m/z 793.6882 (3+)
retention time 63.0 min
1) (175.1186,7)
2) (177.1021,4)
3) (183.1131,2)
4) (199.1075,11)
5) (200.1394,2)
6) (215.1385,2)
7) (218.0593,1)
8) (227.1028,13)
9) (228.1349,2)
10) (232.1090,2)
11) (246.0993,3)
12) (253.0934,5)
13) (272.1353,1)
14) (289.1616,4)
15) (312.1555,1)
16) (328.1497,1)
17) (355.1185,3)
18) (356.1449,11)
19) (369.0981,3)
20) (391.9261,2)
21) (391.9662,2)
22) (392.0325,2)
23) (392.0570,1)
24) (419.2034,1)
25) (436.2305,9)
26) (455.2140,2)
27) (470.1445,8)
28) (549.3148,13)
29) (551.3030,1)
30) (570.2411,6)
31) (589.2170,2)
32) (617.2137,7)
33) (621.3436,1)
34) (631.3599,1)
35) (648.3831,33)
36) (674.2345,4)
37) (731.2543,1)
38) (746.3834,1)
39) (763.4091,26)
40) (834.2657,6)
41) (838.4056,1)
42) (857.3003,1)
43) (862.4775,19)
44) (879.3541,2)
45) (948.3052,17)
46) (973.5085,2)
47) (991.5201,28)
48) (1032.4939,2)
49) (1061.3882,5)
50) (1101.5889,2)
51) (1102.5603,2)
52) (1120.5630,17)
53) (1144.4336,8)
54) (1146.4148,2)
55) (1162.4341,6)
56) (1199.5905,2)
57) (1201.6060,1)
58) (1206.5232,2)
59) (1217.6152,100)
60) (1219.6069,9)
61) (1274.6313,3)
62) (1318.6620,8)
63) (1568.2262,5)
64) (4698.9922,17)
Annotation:
175.1186,y1
199.1075,TP internal
200.1394,NL-CO internal
215.1385,LT internal
218.0593,b2
227.1028,PE internal
228.1349,NL internal
253.0934,HD internal
272.1353,y2-NH3
289.1616,y2
328.1497,TPE internal
355.1185,b3
356.1449,PEE internal
419.2034,y3-NH3
436.2305,y3
455.2140,PEEV internal
470.1445,b4
549.3148,y4
570.2411,PEEVD internal
589.2170,a5
617.2137,b5
631.3599,y5-NH3
648.3831,y5
674.2345,b6
746.3834,y6-NH3
763.4091,y6
834.2657,b7
862.4775,y7
948.3052,b8
973.5085,y8-H2O
991.5201,y8
1061.3882,b9
1102.5603,y9-H2O
1120.5630,y9
1144.4336,b10-H2O
1162.4341,b10
1217.6152,y10
1318.6620,y11
Proposed peptide: GC[Carbamidomethyl]HDFGC[Carbamidomethyl]NLTPEEVDVLFNR, 99%
Mods: carbamidomethylation on C2 and carbamidomethylation on C7
Formula: C101H151N29O34S2
Mass error: +0.3 ppm
Intensity explained: 84%
Bond coverage: 18 of 19
Protein: Calcyphosine/tpp, putative (C4Q2F2)
Position in protein: 67-86

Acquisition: The sample originates from Schistosoma mansoni. Recorded for this sample: material: esophageal fragment; time: adult, 45 days after mouse infection. Enzyme: trypsin.